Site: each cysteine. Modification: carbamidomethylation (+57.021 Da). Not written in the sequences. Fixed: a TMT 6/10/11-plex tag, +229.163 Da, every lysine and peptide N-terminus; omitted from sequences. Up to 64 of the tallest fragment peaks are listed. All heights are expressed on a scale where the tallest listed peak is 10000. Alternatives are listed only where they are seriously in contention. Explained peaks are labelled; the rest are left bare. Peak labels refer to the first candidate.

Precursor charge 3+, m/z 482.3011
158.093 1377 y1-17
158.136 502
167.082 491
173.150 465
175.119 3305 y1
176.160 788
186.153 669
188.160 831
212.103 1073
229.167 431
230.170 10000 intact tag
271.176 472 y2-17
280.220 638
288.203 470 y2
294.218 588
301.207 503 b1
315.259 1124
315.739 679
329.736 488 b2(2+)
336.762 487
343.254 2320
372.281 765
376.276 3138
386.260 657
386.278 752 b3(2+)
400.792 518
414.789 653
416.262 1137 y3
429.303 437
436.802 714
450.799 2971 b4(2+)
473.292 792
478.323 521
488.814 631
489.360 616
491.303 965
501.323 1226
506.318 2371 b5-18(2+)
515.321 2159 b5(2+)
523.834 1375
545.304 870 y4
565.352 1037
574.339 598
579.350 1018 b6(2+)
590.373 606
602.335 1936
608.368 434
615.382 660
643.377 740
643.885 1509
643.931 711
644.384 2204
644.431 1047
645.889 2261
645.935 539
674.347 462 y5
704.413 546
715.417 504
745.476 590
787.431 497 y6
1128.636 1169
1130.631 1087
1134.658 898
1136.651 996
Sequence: AKLEEQLR
Probability correct: 90%
Lower-ranked matches: none close
Modifications: only the fixed ones
Error: -0.0 ppm
Explained intensity: 40%
Cleavages seen: 7 of 7
Neutral mass: 1443.881 Da
Order not shown by the fragments: none

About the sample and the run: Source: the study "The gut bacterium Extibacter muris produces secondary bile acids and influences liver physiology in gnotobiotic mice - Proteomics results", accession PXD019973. This one is from Mus musculus. The sample: material: liver. Proteins were proteolysed with trypsin. Which instrument? Q Exactive HF.